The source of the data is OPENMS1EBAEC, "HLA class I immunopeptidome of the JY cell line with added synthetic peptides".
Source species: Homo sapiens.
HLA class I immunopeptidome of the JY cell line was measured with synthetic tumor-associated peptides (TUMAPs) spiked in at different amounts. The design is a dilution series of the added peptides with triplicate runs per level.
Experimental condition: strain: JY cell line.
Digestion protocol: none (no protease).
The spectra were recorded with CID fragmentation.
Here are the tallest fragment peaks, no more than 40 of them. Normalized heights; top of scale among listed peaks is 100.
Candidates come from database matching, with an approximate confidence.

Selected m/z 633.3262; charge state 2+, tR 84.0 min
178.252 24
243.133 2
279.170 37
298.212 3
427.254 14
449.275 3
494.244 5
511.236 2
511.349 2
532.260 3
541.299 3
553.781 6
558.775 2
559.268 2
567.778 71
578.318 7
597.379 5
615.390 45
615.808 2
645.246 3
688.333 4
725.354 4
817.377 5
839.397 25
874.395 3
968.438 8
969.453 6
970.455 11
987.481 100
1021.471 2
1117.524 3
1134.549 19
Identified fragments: 279.170 is y2 +FL | 449.275 is y4 +GL | 578.318 is y5 +E | 725.354 is y6 +M[Oxidation] | 839.397 is y7 +N | 968.438 is y8 +E | 298.212 is b3 +ALL | 427.254 is b4 +E | 541.299 is b5 +N | 688.333 is b6 +M[Oxidation] | 817.377 is b7 +E | 874.395 is b8 +G | 987.481 is b9 +L | 1134.549 is b10 +F | 970.455 is b9-NH3 | 1117.524 is b10-NH3 | 243.133 is int(LE)
Match: ALLENM[Oxidation]EGLFL
Probability: 0.99
Other candidates: nothing close
Chemical formula: C57H92N12O18S
Theoretical neutral mass: 1264.6373 Da
Mass error: +0.4 ppm
Matched intensity: 58%
Backbone bonds with an ion: 8 of 10
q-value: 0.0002
Protein match: Coatomer subunit zeta-1 (COPZ1, P61923)
Residues: 113-123
Observed mass: 1264.638 Da
Order not fixed by the main ion series: A1-L3